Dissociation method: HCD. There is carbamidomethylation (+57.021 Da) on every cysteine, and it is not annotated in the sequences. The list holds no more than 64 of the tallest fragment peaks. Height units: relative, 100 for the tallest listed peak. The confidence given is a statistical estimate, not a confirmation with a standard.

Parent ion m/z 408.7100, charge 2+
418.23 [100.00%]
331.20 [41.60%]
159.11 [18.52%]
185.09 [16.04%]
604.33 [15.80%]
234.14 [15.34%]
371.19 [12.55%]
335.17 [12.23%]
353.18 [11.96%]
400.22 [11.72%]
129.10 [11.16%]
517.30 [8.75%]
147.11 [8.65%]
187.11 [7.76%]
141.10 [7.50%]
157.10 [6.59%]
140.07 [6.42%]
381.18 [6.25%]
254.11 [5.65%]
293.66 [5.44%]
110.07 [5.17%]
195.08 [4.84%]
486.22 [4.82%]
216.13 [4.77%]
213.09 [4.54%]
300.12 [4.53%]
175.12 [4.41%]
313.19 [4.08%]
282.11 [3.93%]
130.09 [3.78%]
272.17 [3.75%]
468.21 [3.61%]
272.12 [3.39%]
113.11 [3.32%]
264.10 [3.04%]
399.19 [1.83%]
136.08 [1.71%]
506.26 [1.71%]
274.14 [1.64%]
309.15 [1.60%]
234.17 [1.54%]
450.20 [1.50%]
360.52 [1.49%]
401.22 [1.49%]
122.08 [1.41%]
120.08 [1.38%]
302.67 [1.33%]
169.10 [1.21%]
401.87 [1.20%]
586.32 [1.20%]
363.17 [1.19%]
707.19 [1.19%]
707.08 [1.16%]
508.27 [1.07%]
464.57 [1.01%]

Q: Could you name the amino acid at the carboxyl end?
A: Residue: lysine (K).

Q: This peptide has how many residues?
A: Its length is 8 residues.

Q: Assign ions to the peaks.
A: 147.11 (y1+ +K); 234.14 (y2+ +S); 331.20 (y3+ +P); 418.23 (y4+ +S); 517.30 (y5+ +V); 604.33 (y6+ +S); 302.67 (y6++); 213.09 (b2+ +[-17.0265]-QT); 300.12 (b3+ +S); 399.19 (b4+ +V); 486.22 (b5+ +S); 129.10 (y1-H2O+); 130.09 (y1-NH3+); 216.13 (y2-H2O+); 313.19 (y3-H2O+); 400.22 (y4-H2O+); 586.32 (y6-H2O+); 293.66 (y6-H2O++); 195.08 (b2-H2O+); 282.11 (b3-H2O+); 381.18 (b4-H2O+); 468.21 (b5-H2O+); 185.09 (a2+); 272.12 (a3+); 371.19 (a4+); 159.11 (internal-SV-CO); 169.10 (internal-SV-H2O); 187.11 (internal-SV); 274.14 (internal-SVS)

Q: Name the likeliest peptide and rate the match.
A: [-17.0265]-QTSVSPSK (confidence 0.99)

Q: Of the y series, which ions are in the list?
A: y1, y2, y3, y4, y5 and y6.

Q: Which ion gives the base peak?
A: m/z 418.23 is due to y4+, that is, the last 4 residues (SPSK), charge 1+.

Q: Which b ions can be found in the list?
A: b2, b3, b4 and b5.